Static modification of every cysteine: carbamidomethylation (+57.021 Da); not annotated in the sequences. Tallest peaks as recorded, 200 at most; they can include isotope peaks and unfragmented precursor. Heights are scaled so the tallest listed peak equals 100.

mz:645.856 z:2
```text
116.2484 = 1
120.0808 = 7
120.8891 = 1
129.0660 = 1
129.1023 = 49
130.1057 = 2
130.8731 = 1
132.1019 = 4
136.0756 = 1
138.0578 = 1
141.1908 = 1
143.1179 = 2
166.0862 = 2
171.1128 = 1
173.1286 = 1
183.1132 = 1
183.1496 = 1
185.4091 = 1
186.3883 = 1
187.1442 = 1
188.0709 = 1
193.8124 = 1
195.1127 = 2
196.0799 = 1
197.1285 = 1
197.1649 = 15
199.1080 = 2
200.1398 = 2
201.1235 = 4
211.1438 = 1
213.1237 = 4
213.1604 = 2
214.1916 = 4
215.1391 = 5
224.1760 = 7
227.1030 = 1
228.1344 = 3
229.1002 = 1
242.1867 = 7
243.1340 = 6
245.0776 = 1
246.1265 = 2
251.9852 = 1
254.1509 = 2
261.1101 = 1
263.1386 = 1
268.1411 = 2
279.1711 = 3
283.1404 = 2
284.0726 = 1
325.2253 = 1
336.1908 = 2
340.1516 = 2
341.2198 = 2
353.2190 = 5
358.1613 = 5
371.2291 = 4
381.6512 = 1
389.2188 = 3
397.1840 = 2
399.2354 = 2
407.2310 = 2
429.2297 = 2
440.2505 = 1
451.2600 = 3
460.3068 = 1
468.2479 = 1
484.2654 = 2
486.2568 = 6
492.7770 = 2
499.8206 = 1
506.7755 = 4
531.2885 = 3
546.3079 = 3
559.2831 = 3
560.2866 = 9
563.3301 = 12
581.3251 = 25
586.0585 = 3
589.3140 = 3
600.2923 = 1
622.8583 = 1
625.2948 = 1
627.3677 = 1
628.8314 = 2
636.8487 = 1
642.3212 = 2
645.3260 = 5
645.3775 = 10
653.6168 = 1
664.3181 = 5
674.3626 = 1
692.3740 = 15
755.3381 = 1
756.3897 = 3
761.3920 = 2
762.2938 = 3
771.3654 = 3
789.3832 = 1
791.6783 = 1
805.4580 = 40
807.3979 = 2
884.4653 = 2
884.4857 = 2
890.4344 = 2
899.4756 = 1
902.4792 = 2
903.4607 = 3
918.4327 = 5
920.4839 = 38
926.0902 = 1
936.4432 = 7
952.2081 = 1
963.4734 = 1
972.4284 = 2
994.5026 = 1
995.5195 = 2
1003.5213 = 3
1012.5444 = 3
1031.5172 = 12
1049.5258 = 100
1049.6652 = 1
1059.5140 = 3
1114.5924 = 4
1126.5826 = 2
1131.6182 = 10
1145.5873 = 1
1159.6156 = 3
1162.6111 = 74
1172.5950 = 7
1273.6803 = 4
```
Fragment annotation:
y1 +L 132.10
y2 +F 279.17
y3 +Q 407.23
y4 +R 563.33
y5 +E 692.37
y6 +I 805.46
y7 +D 920.48
y8 +E 1049.53
y9 +L 1162.61
b2 +KL 242.19
b3 +E 371.23
b4 +D 486.26
b7 +IER 884.49
b8 +Q 1012.54
b8^2 506.78
b9 +F 1159.62
y3-H2O 389.22
y4-NH3 546.31
y5-H2O 674.36
y7-H2O 902.48
y7-NH3 903.46
y8-H2O 1031.52
y9-NH3 1145.59
b2-H2O 224.18
b3-H2O 353.22
b4-H2O 468.25
b5-H2O 581.33
b8-NH3 995.52
a2 214.19
a9 1131.62
prec-H2O^2 636.85
int LE-CO 215.14
int LE 243.13
int ED 245.08
int LED-H2O 340.15
int LED 358.16
int IER 399.24
F immonium 120.08
First choice: KLEDIERQFL (firm)
PTMs: none
Chemical formula: C58H95N15O18
Share of listed intensity explained: 62%
Organism: Caenorhabditis elegans
Cleavage: one end was not made by the enzyme

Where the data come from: Derived from Caenorhabditis elegans. Experimental condition: strain: syp-4::ha(ie29); gfp::cosa-1(meIs8); genotype: HA-tagged SYP-4, GFP-tagged COSA-1; material: meiotic nuclei from germline; time: young adult (48 hours after L1); medium: peptone-enriched nematode growth medium with E. coli OP50; treatment: bait: anti-HA antibody (SYP-4::HA); extract: anti-HA immunoprecipitation, in-gel digestion. Protein digestion was performed with chymotrypsin.